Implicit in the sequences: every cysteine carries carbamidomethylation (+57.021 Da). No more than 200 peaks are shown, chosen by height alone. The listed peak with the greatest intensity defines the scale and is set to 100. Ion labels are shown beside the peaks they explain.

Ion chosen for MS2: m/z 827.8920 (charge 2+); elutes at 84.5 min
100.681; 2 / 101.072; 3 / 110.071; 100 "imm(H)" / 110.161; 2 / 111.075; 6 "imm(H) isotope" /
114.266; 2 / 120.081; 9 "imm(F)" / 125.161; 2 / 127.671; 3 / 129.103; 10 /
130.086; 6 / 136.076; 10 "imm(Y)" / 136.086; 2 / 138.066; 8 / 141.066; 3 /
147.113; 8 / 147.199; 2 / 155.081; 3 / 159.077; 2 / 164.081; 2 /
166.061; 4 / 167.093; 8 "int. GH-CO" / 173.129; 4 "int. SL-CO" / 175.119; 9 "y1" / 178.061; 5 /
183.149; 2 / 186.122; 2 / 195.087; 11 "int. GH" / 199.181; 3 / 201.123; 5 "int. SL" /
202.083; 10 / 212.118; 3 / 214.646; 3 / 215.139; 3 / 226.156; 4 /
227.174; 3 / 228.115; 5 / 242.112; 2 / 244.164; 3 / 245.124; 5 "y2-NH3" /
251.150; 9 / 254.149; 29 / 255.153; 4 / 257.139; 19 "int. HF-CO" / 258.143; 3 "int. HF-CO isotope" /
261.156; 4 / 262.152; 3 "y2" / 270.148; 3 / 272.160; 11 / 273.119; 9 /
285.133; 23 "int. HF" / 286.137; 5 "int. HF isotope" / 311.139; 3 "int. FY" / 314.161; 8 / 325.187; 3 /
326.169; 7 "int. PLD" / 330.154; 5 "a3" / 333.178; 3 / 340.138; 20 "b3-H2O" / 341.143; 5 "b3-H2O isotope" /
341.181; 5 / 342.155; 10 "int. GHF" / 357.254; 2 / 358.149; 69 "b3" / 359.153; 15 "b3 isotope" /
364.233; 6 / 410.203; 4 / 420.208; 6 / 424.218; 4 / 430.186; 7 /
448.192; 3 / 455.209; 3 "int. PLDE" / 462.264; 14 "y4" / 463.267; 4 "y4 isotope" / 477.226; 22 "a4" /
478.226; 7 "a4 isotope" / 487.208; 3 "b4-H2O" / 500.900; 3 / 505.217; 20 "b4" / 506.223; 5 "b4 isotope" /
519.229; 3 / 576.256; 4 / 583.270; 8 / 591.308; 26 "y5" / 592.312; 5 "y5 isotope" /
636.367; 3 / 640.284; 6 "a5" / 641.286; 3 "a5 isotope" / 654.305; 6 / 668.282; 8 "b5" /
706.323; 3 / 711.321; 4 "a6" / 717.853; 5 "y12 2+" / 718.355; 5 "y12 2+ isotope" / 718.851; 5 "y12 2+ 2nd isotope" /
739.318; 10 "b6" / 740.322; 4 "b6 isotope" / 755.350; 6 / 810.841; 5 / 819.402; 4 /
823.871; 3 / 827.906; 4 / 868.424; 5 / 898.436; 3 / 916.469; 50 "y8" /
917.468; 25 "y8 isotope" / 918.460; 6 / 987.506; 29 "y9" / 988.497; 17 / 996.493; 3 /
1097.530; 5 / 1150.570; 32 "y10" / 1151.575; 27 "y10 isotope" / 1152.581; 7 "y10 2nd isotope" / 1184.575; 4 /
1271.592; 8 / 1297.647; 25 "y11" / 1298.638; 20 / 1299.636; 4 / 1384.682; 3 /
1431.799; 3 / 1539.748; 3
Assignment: YGHFYAPLDESLSR (0.99)
Theoretical neutral mass: 1653.7787 Da | Precursor mass error: -5.6 ppm | Bond coverage: 9 of 13 | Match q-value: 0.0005 | Precursor neutral mass: 1653.769 Da

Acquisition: Proteins were cut into peptides with trypsin. MS2 spectra: HCD, acquired on Q Exactive.